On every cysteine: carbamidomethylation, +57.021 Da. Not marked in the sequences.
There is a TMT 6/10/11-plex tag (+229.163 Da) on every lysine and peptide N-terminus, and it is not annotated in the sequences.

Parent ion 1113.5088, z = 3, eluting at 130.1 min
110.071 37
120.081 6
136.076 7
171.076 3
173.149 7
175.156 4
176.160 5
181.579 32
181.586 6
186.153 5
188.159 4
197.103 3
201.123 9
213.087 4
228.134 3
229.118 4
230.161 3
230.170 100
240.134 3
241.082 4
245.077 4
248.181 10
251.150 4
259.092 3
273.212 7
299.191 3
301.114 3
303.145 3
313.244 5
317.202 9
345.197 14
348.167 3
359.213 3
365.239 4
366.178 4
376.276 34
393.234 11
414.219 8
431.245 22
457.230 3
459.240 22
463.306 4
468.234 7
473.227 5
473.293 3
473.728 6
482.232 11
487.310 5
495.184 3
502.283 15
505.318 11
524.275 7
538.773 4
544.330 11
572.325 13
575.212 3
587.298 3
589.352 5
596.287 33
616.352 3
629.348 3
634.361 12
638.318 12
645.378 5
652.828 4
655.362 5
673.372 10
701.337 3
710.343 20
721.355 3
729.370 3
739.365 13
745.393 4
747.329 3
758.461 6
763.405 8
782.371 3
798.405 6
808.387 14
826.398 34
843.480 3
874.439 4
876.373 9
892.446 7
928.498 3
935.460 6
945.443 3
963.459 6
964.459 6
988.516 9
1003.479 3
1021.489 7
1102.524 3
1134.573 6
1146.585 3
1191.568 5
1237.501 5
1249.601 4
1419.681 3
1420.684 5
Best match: YMNTSHLDLDINS[Phospho]FEDIEEEEEK (99%)
PTMs: phosphorylation on S13
Monoisotopic mass: 3337.4991 Da
Explained intensity: 61%
Bond coverage: 18 of 22
From protein: Bromodomain protein, putative (PF3D7_1234100, Q8I581)
Neutral mass: 3337.505 Da
Peak labels: {"110.07": "H immonium", "120.08": "F immonium", "136.08": "Y immonium", "201.12": "int LD-CO", "228.13": "int IN", "229.12": "int LD", "230.17": "whole tag", "241.08": "int EE-H2O", "245.08": "int ED", "251.15": "int HL", "259.09": "int EE", "365.24": "a1", "366.18": "int HLD", "376.28": "y1", "393.23": "b1", "457.23": "int LDLD", "473.23": "b6-H2O++", "473.73": "b6-H2O++ M+1", "482.23": "b6++", "487.31": "y2-H2O", "505.32": "y2", "524.28": "b2", "538.77": "b7++", "596.29": "b8++", "616.35": "y3-H2O", "634.36": "y3", "638.32": "b3", "652.83": "b9++", "701.34": "b10-H2O++", "710.34": "b10++", "721.36": "b4-H2O", "739.37": "b4", "745.39": "y4-H2O", "763.41": "y4", "798.41": "a5", "808.39": "b5-H2O", "826.40": "b5", "874.44": "y5-H2O", "892.45": "y5", "935.46": "a6", "945.44": "b6-H2O", "963.46": "b6", "964.46": "b6 M+1", "1003.48": "y6-H2O", "1021.49": "y6", "1134.57": "y7", "1191.57": "b8", "1249.60": "y8", "1419.68": "b10", "1420.68": "b10 M+1"}

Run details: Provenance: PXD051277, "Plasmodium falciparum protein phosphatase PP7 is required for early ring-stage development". Organism of origin: Plasmodium falciparum 3D7. Conditions of this sample: strain: 3D7 DiCre PP7-HA:loxP; material: schizonts (saponin-lysed parasite pellet); medium: RPMI 1640 with Albumax II in human erythrocytes; extract: SMOAC phosphopeptide enrichment, basic reversed-phase fractionation; tmt channels: vehicle (DMSO) vs rapamycin-induced PP7 disruption, 5 each; fraction: fraction 4. Proteins were subjected to digestion with trypsin. Acquisition: HCD on Orbitrap Eclipse.